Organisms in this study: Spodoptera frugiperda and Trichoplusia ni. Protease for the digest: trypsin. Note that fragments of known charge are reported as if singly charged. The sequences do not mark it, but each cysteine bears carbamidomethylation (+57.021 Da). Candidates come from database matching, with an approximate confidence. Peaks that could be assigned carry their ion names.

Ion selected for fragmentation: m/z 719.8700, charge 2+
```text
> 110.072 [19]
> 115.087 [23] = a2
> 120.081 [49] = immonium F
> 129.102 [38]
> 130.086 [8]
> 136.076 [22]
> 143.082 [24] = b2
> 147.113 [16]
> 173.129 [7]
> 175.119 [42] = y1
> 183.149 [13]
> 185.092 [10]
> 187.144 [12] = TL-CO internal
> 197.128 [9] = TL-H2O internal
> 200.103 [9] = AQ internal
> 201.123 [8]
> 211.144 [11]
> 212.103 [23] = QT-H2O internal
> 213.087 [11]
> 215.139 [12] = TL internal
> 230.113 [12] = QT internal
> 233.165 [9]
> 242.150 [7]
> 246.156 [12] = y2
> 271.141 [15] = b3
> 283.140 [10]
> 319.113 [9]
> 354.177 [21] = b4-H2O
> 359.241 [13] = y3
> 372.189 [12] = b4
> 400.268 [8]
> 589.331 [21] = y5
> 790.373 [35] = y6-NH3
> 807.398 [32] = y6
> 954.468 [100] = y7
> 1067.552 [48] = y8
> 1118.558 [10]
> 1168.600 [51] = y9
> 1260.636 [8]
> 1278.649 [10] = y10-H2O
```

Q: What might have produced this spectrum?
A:
1. AAQTLFW[Dioxidation]TELAR (probable)

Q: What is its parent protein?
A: NADH-ubiquinone oxidoreductase subunit 8 (LOC118264211, A0A2H1VBZ2, Spodoptera frugiperda), residues 64 to 75; it is shared, with other genes numbering 1.

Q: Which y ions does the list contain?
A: y1, y2, y3, y5, y6, y7, y8 and y9.